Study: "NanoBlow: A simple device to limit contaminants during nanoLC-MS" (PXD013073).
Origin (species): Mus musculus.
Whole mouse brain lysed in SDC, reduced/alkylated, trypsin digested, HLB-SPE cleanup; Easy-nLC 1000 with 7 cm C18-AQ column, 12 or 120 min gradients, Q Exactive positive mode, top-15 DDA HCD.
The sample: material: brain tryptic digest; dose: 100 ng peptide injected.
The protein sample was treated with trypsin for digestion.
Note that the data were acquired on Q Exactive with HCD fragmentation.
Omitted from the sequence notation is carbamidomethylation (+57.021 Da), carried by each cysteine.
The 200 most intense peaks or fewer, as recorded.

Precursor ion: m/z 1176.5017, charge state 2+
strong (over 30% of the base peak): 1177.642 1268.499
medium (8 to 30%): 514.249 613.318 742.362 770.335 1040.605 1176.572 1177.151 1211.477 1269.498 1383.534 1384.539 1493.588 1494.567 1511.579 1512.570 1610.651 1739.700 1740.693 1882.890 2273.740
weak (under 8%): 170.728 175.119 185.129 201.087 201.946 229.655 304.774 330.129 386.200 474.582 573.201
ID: ALAEEVEVQDGPNDDGEMFMR
ID confidence: secure
Could also be: none found
PTMs: none
Elemental formula: C97H150N26O38S2
Mass error: -6.7 ppm
Share of listed intensity explained: 59%
Bonds covered: 10 of 20
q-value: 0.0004
Protein's organism: Mus musculus
Measured neutral mass: 2350.989 Da
Peak annotations: 1268.50 y11 | 1511.58 y13 | 1269.50 y11 isotope | 742.36 b7 | 1384.54 y12 isotope | 1739.70 y15 | 613.32 b6 | 1512.57 y13 isotope | 1383.53 y12 | 1211.48 y10 | 1610.65 y14 | 514.25 b5 | 1494.57 y13-NH3 | 1740.69 y15 isotope | 770.34 y6 | 1493.59 y13-H2O | 201.09 AE internal | 175.12 y1 | 330.13 AEE internal | 185.13 b2